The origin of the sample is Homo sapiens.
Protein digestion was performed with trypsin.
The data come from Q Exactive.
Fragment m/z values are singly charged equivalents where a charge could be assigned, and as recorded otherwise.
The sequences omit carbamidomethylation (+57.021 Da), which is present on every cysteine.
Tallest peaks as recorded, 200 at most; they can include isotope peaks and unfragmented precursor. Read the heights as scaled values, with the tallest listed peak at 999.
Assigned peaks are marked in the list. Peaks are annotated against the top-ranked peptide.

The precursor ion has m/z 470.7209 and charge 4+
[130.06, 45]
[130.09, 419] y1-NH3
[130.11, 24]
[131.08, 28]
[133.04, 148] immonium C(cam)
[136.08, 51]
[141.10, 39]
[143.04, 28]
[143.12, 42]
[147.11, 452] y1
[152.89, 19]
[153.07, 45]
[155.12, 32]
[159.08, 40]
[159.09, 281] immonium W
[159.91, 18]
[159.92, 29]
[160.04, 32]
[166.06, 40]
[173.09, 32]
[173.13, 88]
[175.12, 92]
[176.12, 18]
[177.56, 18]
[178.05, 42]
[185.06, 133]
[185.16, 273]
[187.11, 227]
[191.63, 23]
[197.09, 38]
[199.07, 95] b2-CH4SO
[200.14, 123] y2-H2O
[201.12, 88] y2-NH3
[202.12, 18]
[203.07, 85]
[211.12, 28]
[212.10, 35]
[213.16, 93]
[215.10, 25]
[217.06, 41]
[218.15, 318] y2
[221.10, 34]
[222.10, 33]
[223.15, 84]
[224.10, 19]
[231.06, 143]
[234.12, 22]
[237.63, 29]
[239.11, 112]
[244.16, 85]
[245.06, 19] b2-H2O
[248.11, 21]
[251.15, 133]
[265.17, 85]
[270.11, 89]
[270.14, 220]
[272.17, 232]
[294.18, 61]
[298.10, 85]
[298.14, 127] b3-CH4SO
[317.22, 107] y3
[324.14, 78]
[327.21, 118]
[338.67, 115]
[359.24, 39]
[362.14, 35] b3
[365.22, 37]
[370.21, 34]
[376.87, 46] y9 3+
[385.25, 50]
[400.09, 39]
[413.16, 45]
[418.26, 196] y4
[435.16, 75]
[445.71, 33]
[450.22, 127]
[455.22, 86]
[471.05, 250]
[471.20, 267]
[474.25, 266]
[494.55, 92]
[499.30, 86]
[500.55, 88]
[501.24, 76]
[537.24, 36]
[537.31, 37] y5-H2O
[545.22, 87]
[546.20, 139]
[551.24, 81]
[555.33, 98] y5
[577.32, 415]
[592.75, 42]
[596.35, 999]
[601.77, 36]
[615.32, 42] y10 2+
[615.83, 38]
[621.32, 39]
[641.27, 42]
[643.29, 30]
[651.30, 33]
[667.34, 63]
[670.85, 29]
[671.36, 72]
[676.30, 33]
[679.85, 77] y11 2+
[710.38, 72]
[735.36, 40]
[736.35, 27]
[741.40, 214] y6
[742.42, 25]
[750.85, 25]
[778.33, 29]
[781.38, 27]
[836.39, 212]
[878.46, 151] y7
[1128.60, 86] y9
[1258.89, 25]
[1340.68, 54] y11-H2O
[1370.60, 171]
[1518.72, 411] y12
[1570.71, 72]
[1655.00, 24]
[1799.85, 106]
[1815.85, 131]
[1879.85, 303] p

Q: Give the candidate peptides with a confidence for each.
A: M(+15.99)DVCETHLHWHTVAK [confident]